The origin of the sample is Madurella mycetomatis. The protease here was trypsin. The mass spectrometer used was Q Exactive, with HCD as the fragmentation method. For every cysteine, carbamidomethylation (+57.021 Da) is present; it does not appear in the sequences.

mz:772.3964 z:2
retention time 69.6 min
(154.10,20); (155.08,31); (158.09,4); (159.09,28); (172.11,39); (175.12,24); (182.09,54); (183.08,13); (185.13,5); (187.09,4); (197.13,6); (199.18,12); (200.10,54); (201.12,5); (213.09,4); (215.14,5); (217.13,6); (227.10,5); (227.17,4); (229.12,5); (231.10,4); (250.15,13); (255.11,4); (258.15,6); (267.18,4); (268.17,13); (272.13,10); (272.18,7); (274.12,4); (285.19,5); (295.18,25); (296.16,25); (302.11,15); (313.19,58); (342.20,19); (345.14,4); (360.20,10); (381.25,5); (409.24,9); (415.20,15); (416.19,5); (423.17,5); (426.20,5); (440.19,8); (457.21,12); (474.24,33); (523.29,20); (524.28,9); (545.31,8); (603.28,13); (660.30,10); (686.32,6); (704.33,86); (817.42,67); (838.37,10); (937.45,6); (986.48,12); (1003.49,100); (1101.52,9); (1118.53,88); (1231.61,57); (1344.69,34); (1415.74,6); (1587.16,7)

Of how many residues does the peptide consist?
13 amino acid residues.

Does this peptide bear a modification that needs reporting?
No modifications to list.

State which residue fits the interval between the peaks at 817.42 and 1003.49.
The gap is 186.07, which matches tryptophan (W), residue mass 186.08.

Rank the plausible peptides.
1. QAIIDWITENANR	99%

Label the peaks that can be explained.
| m/z | ion |
|---|---|
| 158.09 | y1-NH3 |
| 159.09 | Imm-W |
| 172.11 | a2 |
| 175.12 | y1 |
| 182.09 | b2-H2O |
| 183.08 | b2-NH3 |
| 185.13 | AI internal |
| 197.13 | IT-H2O internal |
| 199.18 | II-CO internal |
| 200.10 | b2 |
| 201.12 | ID-CO internal |
| 213.09 | TE-H2O internal |
| 215.14 | IT internal |
| 227.17 | II internal |
| 229.12 | ID internal |
| 231.10 | TE internal |
| 272.13 | y2-NH3 |
| 274.12 | DW-CO internal |
| 285.19 | a3 |
| 295.18 | b3-H2O |
| 296.16 | b3-NH3 |
| 302.11 | DW internal |
| 313.19 | b3 |
| 342.20 | IID internal |
| 345.14 | TEN internal |
| 360.20 | y3 |
| 409.24 | b4-NH3 |
| 415.20 | IDW internal |
| 457.21 | y4-NH3 |
| 474.24 | y4 |
| 523.29 | b5-H2O |
| 603.28 | y5 |
| 686.32 | y6-H2O |
| 704.33 | y6 |
| 817.42 | y7 |
| 1003.49 | y8 |
| 1118.53 | y9 |
| 1231.61 | y10 |
| 1344.69 | y11 |
| 1415.74 | y12 |

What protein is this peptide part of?
Trehalose phosphorylase (MMYC01_207158, A0A175W0C2), residues 442 to 454.

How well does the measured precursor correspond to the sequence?
Against the calculated m/z of 772.3968, the error is -0.5 ppm.

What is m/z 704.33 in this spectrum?
The peak at m/z 704.33 comes from y6, that is, the last 6 residues (TENANR), charge 1+.